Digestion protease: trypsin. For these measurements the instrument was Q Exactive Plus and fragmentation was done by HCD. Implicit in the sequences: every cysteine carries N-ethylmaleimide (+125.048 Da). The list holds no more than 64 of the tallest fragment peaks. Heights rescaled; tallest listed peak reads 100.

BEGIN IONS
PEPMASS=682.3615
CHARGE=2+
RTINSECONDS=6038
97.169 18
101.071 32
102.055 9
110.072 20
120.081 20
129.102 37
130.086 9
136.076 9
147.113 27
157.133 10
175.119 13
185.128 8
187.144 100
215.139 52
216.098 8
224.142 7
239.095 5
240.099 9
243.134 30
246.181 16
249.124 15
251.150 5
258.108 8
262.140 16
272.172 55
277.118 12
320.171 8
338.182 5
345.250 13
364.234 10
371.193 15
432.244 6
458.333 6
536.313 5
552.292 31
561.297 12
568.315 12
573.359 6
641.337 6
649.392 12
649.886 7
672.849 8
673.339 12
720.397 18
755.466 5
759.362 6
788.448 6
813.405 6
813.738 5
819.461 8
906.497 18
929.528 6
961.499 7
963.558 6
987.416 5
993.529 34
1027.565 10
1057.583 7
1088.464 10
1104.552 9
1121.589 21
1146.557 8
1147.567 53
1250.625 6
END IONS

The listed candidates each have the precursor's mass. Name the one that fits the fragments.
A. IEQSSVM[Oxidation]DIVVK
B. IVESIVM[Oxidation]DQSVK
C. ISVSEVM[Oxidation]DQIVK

Option A: IEQSSVM[Oxidation]DIVVK.

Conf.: 99%
Peak labels:
| m/z | ion |
|---|---|
| 101.071 | imm. Q |
| 102.055 | imm. E |
| 129.102 | y1-H2O |
| 130.086 | y1-NH3 |
| 147.113 | y1 |
| 215.139 | a2 |
| 243.134 | b2 |
| 246.181 | y2 |
| 345.250 | y3 |
| 371.193 | b3 |
| 458.333 | y4 |
| 552.292 | y10-H2O^2 |
| 561.297 | y10^2 |
| 573.359 | y5 |
| 720.397 | y6 |
| 755.466 | y7-CH4SO |
| 819.461 | y7 |
| 906.497 | y8 |
| 929.528 | y9-CH4SO |
| 993.529 | y9 |
| 1057.583 | y10-CH4SO |
| 1104.552 | y10-NH3 |
| 1121.589 | y10 |
| 1250.625 | y11 |